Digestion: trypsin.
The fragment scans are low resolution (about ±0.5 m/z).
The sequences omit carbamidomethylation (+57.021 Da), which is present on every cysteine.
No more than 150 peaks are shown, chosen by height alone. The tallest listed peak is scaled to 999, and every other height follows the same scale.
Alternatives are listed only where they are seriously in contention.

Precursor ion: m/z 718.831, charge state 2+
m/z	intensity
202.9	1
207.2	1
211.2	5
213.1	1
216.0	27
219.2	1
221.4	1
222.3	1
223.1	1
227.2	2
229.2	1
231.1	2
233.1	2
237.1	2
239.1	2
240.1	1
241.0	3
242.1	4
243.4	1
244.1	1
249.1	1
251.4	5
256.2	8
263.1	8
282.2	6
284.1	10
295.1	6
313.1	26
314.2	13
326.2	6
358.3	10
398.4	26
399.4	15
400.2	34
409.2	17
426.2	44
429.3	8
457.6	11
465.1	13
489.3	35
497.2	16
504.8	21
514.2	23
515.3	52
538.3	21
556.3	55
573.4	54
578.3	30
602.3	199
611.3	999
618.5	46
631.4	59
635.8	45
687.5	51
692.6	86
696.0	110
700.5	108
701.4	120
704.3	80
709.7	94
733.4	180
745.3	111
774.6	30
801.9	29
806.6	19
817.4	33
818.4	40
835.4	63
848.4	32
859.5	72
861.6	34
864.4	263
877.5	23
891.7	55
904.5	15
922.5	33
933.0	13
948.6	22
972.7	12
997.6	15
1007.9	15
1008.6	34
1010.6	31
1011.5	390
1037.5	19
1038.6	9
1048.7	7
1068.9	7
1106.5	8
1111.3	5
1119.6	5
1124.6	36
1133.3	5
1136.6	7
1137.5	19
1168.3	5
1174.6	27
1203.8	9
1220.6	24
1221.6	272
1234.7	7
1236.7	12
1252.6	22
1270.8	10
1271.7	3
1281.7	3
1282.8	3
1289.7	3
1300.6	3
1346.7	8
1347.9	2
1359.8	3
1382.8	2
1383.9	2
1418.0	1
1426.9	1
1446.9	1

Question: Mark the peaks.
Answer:
400.2  y4
515.3  y5
602.3  y6
733.4  y7
864.4  y8
1011.5  y9
1221.6  y11
611.3  y11++
216.0  b2
426.2  b4
573.4  b5
704.3  b6
835.4  b7
922.5  b8
1252.6  b12
556.3  b5-NH3
687.5  b6-NH3
817.4  b7-H2O
818.4  b7-NH3
398.4  a4
709.7  precursor-H2O++

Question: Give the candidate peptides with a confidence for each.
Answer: TNPIFMMSDSGAR(+10.01)
Conf.: 99%

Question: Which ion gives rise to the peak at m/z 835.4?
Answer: The annotation at m/z 835.4 is b7, which stands for the first 7 residues (TNPIFMM), charge 1+.

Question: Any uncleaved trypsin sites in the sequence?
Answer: Zero missed sites.

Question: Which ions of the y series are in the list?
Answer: y4, y5, y6, y7, y8, y9 and y11.